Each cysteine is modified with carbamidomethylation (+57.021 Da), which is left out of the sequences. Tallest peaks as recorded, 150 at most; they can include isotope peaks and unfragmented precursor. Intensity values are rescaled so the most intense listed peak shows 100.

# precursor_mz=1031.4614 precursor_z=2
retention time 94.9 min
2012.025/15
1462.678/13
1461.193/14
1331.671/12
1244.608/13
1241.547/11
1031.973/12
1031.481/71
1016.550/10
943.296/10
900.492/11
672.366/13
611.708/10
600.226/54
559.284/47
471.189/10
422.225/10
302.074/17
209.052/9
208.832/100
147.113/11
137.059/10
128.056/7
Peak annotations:
147.11	y1+ +K
422.23	y4+ +SST
559.28	y5+ +H
672.37	y6+ +L
900.49	y8+ +DL
1244.61	y11+ +GWT
1331.67	y12+ +S
1462.68	y13+ +M
471.19	b4+
600.23	b5+ +E
Rank 1: [+42.0106]-ANDQEMSGWTDLLHSSTK 0.99
Calculated mass: 2060.9109 Da
Matched intensity: 40%
Bonds covered: 9 of 17
Observed mass: 2060.908 Da
Stretches of unproven order: A1-Q4, G8-T10, D11-L12, S15-T17

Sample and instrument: Sample organism: Arabidopsis thaliana. The sample: strain: Columbia-0; genotype: wild type. Cleavage enzyme: trypsin. Note that the data were acquired on Q Exactive HF with HCD fragmentation.